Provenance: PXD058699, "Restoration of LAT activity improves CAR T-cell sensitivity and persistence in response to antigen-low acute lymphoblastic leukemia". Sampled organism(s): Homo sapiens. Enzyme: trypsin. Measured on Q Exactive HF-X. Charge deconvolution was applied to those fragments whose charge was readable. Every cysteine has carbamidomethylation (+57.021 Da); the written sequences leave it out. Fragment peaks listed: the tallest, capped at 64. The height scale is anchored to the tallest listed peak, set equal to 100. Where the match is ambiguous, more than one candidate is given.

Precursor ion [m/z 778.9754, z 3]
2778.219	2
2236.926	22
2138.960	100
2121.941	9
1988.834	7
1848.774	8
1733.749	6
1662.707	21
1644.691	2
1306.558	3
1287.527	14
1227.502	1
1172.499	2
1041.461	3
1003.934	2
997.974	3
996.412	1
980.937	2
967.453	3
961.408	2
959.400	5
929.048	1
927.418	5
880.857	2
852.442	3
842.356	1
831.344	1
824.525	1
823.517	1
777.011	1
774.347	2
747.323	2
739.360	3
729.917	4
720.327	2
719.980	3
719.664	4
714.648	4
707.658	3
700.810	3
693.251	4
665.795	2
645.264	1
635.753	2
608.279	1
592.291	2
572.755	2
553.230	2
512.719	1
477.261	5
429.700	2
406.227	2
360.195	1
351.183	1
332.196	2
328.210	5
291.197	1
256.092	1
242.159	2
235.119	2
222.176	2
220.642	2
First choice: R[Label:13C(6)]R[Label:13C(6)]DCEES[Phospho]NMDIFDADS[Phospho]AK[Label:2H(4)] (99%)
Mods: a heavy SILAC label on R1, a heavy SILAC label on R2, phosphorylation on S7, phosphorylation on S16 and a SILAC label on K18 | Theoretical neutral mass: 2333.9036 Da | Bonds covered: 6 of 17 | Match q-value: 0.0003 | Species: Homo sapiens | Order not shown by the fragments: R1-D3, C4-E6, S7-M9, I11-D13, A14-S16, A17-K18
Fragment assignments: y2 (222.176), b3++ (220.642), b6++ (429.700), b9++ (635.753), b10++ (693.251), b13++ (880.857), y3-H3PO4 (291.197), y4-H3PO4 (406.227), y5-H3PO4 (477.261), y6-H3PO4 (592.291), y7-H3PO4 (739.360), y8-H3PO4 (852.442), y9-H3PO4 (967.453), b7-H3PO4 (927.418), b8-H3PO4 (1041.461), b9-H3PO4 (1172.499), b10-H3PO4 (1287.527), b11-H3PO4++ (700.810), b12-H3PO4++ (774.347), b13-H3PO4 (1662.707), b14-H3PO4 (1733.749), b15-H3PO4 (1848.774)